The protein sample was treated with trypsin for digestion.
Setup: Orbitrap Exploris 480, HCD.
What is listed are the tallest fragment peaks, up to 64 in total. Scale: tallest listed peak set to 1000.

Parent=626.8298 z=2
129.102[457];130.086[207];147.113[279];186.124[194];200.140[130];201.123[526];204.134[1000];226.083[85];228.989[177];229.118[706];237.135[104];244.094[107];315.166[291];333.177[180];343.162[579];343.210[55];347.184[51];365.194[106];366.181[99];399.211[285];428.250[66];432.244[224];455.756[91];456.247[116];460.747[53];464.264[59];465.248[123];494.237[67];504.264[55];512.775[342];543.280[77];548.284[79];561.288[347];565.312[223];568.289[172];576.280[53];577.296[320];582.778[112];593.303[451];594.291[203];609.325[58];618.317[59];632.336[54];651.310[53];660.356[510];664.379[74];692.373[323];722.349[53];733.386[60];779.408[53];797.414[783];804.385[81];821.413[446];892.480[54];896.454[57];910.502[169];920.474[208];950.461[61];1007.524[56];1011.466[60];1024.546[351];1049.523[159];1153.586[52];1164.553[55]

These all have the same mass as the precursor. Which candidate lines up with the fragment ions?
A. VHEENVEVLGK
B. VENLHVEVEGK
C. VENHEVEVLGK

Final answer: B, VENLHVEVEGK. Count the b and y ions that match: 7 for A, 23 for B and 11 for C.

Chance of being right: 99%
Annotation: y(2)+ (204.134); y(7)+ (797.414); b(2)+ (229.118); b(3)+ (343.162); a(2)+ (201.123); y(6)+ (660.356); y(1)-H2O+ (129.102); b(5)+ (593.303); b(7)+ (821.413); y(9)+ (1024.546); y(5)+ (561.288); y(9)++ (512.775); b(6)+ (692.373); y(10)++ (577.296); a(3)+ (315.166); y(7)++ (399.211); y(1)+ (147.113); y(4)+ (432.244); a(5)+ (565.312); b(8)+ (920.474); y(1)-NH3+ (130.086); y(2)-H2O+ (186.124); y(3)+ (333.177); y(10)-H2O++ (568.289); y(8)+ (910.502); b(9)+ (1049.523); int. HVEV (465.248); b(4)+ (456.247); int. EN (244.094); int. NLH (365.194); int. HV (237.135); y(8)++ (455.756); int. EN-H2O (226.083); b(7)-NH3+ (804.385); y(5)-H2O+ (543.280); a(6)+ (664.379); int. ENLH (494.237); a(4)+ (428.250); int. NLHV (464.264); precursor-NH3++ (618.317); y(9)-NH3+ (1007.524); y(9)-NH3++ (504.264); y(8)-H2O+ (892.480); b(8)++ (460.747); b(5)-NH3+ (576.280); y(7)-H2O+ (779.408); y(10)+ (1153.586)